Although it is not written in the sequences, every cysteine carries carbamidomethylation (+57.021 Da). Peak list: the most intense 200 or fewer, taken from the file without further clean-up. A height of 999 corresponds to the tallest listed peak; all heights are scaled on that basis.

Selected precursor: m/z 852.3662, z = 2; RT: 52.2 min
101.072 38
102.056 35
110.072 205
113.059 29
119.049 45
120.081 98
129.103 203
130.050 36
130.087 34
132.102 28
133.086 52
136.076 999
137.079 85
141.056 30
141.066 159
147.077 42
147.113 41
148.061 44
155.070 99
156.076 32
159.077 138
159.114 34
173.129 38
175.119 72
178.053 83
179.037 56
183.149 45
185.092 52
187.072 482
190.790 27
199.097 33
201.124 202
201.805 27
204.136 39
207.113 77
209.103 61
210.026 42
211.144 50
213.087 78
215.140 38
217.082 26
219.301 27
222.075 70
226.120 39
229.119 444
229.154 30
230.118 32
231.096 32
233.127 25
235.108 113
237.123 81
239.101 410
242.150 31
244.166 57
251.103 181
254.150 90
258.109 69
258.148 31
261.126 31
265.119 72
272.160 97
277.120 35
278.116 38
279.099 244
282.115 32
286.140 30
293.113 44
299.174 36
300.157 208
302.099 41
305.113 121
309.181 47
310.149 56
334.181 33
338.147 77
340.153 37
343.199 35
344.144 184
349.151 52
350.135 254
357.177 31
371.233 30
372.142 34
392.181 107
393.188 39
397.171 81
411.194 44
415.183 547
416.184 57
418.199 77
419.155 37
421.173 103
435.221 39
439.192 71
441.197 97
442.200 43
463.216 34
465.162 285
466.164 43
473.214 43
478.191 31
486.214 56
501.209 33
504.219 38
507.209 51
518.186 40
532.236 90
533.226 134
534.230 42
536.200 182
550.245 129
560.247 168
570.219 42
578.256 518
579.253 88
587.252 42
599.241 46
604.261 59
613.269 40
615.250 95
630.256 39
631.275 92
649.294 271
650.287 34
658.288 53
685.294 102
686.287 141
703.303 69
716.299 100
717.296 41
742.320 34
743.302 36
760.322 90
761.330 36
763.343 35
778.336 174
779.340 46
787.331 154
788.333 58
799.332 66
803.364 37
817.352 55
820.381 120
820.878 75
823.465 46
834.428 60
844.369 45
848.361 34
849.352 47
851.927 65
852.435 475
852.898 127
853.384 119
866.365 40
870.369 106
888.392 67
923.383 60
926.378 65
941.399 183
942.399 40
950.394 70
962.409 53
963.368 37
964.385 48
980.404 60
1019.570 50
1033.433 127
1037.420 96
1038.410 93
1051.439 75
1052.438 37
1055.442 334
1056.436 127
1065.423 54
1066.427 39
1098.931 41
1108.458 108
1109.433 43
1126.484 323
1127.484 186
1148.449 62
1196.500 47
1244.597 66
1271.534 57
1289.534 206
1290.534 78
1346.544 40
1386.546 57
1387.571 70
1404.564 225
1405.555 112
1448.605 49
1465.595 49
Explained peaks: 239.101 is y2; 340.153 is y3; 441.197 is y4; 778.336 is y7; 941.399 is y8; 1289.534 is y11; 1404.564 is y12; 187.072 is b2; 300.157 is b3; 415.183 is b4; 578.256 is b5; 649.294 is b6; 926.378 is b8; 1055.442 is b9; 1126.484 is b10; 1465.595 is b13; 560.247 is y5-18; 760.322 is y7-18; 923.383 is y8-18; 1271.534 is y11-18; 1386.546 is y12-18; 1387.571 is y12-17; 397.171 is b4-18; 631.275 is b6-18; 1037.420 is b9-18; 1038.410 is b9-17; 1108.458 is b10-18; 1109.433 is b10-17; 1346.544 is b12-18; 1448.605 is b13-17; 159.077 is a2; 272.160 is a3; 201.124 is internal DI-28; 207.113 is internal YA-28; 209.103 is internal AH; 229.119 is internal DI; 235.108 is internal YA; 237.123 is internal TY-28; 251.103 is internal DY-28; 265.119 is internal TY; 278.116 is internal NY; 279.099 is internal DY; 293.113 is internal YE; 310.149 is internal AHT; 338.147 is internal EAH; 344.144 is internal DID; 349.151 is internal YAN; 350.135 is internal DYA; 392.181 is internal IDY; 439.192 is internal EAHT; 463.216 is internal IDYA; 478.191 is internal ANYE; 501.209 is internal YEAH; 507.209 is internal DIDY; 102.056 is Imm-E; 110.072 is Imm-H; 136.076 is Imm-Y; 137.079 is Imm-Y+i; 393.188 is internal IDY+i; 416.184 is b4+i; 442.200 is y4+i; 761.330 is y7-18+i; 779.340 is y7+i; 942.399 is y8+i; 1127.484 is b10+i; 1290.534 is y11+i
Best hit: ADIDYANYEAHTTYG (99%)
Modified residues: none
Formula: C75H102N18O28
Calculated mass: 1702.7111 Da
Precursor error: +4.0 ppm
Explained intensity: 55%
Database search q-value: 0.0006
Cleavage: one end was not made by the enzyme
Stretches of unproven order: A1-D2, Y14-G15

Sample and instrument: The proteins underwent trypsin digestion. Precursors were fragmented using HCD; instrument: Q Exactive.